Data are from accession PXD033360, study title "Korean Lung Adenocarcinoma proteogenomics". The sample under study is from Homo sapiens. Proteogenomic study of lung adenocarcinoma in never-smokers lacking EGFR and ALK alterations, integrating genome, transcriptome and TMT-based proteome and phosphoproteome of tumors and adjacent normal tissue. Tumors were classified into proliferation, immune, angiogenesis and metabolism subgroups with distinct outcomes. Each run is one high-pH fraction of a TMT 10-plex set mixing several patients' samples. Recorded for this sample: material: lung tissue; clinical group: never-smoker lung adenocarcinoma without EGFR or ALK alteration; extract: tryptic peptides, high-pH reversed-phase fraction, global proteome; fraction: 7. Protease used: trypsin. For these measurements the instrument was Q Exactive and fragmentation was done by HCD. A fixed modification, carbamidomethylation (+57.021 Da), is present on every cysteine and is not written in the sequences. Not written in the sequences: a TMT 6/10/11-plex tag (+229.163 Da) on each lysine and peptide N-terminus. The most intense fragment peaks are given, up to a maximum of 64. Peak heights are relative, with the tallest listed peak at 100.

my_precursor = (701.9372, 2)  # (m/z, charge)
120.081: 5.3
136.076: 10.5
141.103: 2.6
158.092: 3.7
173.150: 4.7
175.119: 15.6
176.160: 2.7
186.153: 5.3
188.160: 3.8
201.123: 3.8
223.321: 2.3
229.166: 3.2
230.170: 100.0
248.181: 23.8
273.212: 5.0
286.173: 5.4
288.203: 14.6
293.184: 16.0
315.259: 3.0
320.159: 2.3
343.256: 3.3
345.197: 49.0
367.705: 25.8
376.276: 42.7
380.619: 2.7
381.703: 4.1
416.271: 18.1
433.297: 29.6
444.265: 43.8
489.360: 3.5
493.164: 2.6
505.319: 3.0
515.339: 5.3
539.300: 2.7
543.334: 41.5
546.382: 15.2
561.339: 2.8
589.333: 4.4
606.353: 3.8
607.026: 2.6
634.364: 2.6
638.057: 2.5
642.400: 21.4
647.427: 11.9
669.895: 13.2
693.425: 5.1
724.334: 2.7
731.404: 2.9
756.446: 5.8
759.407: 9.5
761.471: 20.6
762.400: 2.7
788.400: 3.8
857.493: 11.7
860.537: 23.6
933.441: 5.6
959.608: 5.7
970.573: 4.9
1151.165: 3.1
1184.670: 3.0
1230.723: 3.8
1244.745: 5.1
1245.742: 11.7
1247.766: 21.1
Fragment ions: 376.28 (y1 +K); 433.30 (y2 +G); 546.38 (y3 +L); 647.43 (y4 +T); 761.47 (y5 +N); 860.54 (y6 +V); 959.61 (y7 +V); 345.20 (b1 +D); 444.27 (b2 +V); 543.33 (b3 +V); 642.40 (b4 +V); 756.45 (b5 +N); 857.49 (b6 +T); 970.57 (b7 +L); 416.27 (a2); 515.34 (a3); 693.43 (precursor-17^2+); 230.17 (intact tag)
Possible identities:
1. DVVVNTLGK (0.99)
Molecular formula: C57[13C]8H113N13[15N]2O18 | Precursor error: +0.1 ppm | Cleavages seen: 8 of 8 | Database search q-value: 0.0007 | Termini: one end was not made by the enzyme